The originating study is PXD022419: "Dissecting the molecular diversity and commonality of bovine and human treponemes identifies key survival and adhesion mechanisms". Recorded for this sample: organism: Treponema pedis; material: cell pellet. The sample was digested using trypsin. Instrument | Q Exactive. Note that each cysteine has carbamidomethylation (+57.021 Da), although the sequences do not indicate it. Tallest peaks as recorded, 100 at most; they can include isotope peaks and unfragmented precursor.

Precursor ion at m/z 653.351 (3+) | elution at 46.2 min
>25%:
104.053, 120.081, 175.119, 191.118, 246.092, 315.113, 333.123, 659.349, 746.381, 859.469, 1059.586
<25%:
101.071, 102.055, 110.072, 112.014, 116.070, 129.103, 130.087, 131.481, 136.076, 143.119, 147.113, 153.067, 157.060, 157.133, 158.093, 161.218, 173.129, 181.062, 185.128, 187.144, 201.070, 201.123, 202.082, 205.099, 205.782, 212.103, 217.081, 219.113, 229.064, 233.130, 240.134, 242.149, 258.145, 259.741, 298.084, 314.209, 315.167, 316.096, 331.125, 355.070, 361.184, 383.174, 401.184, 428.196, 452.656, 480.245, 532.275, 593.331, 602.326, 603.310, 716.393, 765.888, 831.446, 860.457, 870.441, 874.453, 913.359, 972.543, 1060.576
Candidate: KIEGHSYVGISAIAEEVR
Estimated probability: 90%
PTMs: none
Bond coverage: 6 of 17
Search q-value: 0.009
Protein match: Pyruvate, phosphate dikinase (TPE_0041, S6A7R4)
Position in protein: 715-732
Interpreted peaks:
imm. E 102.055
imm. H 110.072
imm. Y 136.076
y(1)-NH3 158.093
y(1) 175.119
y(4) 532.275
y(5) 603.310
y(6) 716.393
y(14)^2 765.888
y(8) 874.453
Probable co-eluting peptide: MNSILSGLQADR, 2+, precursor 652.84. Ions: b(2) 246.092, b(3) 333.123, y(3) 361.184, y(5) 602.326, y(6) 659.349, y(7) 746.381, y(8) 859.469, y(9) 972.543